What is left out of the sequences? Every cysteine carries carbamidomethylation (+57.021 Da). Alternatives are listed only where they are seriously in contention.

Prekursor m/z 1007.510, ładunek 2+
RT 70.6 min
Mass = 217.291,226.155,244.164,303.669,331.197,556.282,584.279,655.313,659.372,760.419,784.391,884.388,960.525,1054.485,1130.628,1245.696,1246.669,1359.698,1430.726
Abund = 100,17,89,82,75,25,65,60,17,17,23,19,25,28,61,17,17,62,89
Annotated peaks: {"244.164": "y2", "331.197": "y3", "659.372": "y6", "760.419": "y7", "960.525": "y9", "1130.628": "y11", "1359.698": "y13", "1430.726": "y14", "784.391": "y15²⁺", "584.279": "b5", "655.313": "b6", "884.388": "b8", "1054.485": "b10", "226.155": "y2-H2O", "556.282": "a5"}
Possible sequences:
* LDFAHANDGISLTTQVSPK | 90%
Modifications: none | Elemental formula: C88H140N24O30 | Backbone bonds with an ion: 9 of 18 | Observed mass: 2013.005 Da | Residues whose order the peaks leave open: L1-A4, N7-D8, G9-I10, S11-L12, T14-V16, P18-K19

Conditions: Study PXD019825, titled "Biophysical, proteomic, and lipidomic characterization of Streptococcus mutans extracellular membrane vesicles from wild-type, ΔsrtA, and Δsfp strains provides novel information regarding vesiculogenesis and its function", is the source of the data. The specimen is from Streptococcus mutans serotype C. The sample: material: cytoplasmic membrane; medium: Terleckyj defined medium; genotype: wild type. Proteins were subjected to digestion with trypsin. MS/MS acquired on Q Exactive HF.